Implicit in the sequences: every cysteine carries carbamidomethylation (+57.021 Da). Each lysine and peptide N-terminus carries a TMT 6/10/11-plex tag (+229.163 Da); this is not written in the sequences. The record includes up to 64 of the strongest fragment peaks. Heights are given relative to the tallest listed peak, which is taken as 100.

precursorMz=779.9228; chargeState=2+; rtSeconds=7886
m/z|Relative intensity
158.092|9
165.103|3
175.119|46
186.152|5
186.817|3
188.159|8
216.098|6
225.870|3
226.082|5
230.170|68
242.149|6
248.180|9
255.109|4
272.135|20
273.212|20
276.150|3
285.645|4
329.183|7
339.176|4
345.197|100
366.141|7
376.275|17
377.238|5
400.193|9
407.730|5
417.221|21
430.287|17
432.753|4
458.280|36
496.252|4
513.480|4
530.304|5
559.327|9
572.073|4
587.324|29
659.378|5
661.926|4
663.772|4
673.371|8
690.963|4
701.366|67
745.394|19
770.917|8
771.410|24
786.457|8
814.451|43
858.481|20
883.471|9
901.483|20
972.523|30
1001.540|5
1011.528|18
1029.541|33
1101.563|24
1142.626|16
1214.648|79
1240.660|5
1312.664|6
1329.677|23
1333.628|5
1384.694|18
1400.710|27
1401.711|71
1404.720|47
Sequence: DLENLSQIQNR - 99%
Chemical formula: C62[13C]4H112N19[15N]O23 | Theoretical neutral mass: 1557.8314 Da | Mass error: -0.2 ppm | Intensity explained: 71% | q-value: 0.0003 | Measured neutral mass: 1557.831 Da | Residues whose order the peaks leave open: Q9-N10
Explained peaks: 345.197 = b1, 1214.648 = y10, 230.170 = cleaved tag, 701.366 = b4, 175.119 = y1, 814.451 = b5, 458.280 = b2, 1029.541 = b7, 972.523 = y8, 587.324 = b3, 1101.563 = y9, 771.410 = p-NH3²⁺, 417.221 = y3, 901.483 = b6, 272.135 = y2-NH3, 858.481 = y7, 745.394 = y6, 1011.528 = b7-H2O, 430.287 = a2, 1142.626 = b8, 400.193 = y3-NH3, 559.327 = a3, 883.471 = b6-H2O, 158.092 = y1-NH3, 770.917 = p-H2O²⁺, 786.457 = a5, 673.371 = a4, 329.183 = internal-LSQ, 242.149 = internal-QI, 216.098 = internal-SQ, 530.304 = y4, 1001.540 = a7

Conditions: Sample origin: Homo sapiens. Recorded for this sample: material: lung tissue; clinical group: never-smoker lung adenocarcinoma without EGFR or ALK alteration; extract: tryptic peptides, high-pH reversed-phase fraction, global proteome; fraction: 8. Enzyme: trypsin. The fragmentation method was HCD, and the measurements were made on Q Exactive.